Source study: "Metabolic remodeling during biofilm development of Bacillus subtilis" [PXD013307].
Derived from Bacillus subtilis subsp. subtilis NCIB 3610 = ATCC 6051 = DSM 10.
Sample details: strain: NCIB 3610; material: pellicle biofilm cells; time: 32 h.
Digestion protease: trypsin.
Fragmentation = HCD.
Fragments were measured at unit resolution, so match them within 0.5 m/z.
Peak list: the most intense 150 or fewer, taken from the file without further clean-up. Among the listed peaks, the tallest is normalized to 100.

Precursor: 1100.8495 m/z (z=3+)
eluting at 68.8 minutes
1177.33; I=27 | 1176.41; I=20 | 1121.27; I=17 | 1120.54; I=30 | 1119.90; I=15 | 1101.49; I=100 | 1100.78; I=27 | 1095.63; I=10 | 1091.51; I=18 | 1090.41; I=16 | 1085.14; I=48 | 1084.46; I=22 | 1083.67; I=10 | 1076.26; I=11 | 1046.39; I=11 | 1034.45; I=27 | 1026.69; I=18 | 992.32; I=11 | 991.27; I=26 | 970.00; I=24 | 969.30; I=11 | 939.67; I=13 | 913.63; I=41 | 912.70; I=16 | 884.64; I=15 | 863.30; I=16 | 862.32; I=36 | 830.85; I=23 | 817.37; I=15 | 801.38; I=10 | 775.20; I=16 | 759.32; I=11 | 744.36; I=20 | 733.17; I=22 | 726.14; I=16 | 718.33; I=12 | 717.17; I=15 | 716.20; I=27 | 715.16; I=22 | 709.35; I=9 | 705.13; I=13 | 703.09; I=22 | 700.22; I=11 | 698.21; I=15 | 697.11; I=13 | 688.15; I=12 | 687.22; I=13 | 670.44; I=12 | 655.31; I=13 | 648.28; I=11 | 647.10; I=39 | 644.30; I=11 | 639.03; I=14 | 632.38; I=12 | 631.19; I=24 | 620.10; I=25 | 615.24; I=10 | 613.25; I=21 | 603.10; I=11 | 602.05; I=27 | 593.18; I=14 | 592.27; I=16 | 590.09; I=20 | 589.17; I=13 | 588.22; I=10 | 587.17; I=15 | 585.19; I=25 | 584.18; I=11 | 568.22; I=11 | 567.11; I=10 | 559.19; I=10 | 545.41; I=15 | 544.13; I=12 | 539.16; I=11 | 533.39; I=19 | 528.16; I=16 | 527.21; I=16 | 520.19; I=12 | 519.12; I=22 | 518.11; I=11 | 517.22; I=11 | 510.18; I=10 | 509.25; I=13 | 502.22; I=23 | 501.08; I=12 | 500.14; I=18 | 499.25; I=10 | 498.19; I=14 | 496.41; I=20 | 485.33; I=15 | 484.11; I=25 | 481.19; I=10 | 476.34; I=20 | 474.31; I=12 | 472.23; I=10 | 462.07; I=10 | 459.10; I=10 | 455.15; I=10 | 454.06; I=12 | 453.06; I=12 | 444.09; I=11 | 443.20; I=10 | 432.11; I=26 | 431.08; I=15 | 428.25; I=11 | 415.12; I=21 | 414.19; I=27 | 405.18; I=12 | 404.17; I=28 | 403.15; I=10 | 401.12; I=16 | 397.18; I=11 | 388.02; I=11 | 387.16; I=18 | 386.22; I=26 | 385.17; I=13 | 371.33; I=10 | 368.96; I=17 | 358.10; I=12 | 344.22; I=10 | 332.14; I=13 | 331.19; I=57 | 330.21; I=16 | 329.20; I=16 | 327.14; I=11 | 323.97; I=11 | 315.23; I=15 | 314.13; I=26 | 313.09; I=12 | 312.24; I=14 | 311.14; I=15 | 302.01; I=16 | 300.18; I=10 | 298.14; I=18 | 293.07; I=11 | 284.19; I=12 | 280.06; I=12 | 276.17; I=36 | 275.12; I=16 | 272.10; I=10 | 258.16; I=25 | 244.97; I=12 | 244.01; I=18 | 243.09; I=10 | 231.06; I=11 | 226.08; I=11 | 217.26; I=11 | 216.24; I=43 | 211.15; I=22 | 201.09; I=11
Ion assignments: 276.17 y2 +EK, 533.39 y4 +EQ, 647.10 y5 +N, 775.20 y6 +K, 862.32 y7 +S, 991.27 y8 +E, 1090.41 y9 +V, 884.64 y15^2, 590.09 y15^3, 1084.46 y19^2, 1176.41 y21^2 +LA, 519.12 b5, 620.10 b6 +T, 733.17 b7 +I, 404.17 y3 or b4, 648.28 y5+i, 863.30 y7+i, 992.32 y8+i
Ranked matches:
1) GMSQDTITDLATEIGSYLANEVESKNEQEK (secure, 99%)
Modifications: none; Theoretical neutral mass: 3299.5351 Da; Error: -2.6 ppm; Explained intensity: 16%; Backbone bonds with an ion: 13 of 29; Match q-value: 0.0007; Source protein: Uncharacterized protein YmfJ (ymfJ, O31768); Residues: 25-54; Neutral mass: 3299.527 Da